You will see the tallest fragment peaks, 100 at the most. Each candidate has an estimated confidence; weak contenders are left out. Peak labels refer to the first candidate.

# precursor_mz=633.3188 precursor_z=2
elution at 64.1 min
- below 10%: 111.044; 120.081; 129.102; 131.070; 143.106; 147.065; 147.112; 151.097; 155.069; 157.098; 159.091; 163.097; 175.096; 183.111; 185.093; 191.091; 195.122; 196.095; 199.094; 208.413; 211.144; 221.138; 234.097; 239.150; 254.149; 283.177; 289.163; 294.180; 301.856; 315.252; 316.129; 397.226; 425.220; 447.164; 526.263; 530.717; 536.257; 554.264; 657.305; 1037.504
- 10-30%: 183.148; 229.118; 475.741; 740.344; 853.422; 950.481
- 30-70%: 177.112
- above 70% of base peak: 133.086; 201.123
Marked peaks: y1 147.112; y2 294.180; y3 425.220; y4 554.264; y5 740.344; y6 853.422; y7 950.481; y7^2 475.741; y8 1037.504; b2 229.118; y1-18 129.102; y4-18 536.257; a2 201.123; internal SP-28 157.098; internal PL-28 183.148; internal SP 185.093; internal PL 211.144; internal WE 316.129; internal PLWE 526.263; internal PLWEM 657.305; F immonium 120.081; W immonium 159.091
Possible peptides: {"DLSPLWEMFK": "99%"}
PTMs: none
Calculated monoisotopic mass: 1264.6162 Da
Precursor error: +5.4 ppm
Intensity explained: 53%
Backbone bonds with an ion: 8 of 9

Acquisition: Proteolysis was carried out with trypsin. Instrument: Q Exactive, HCD.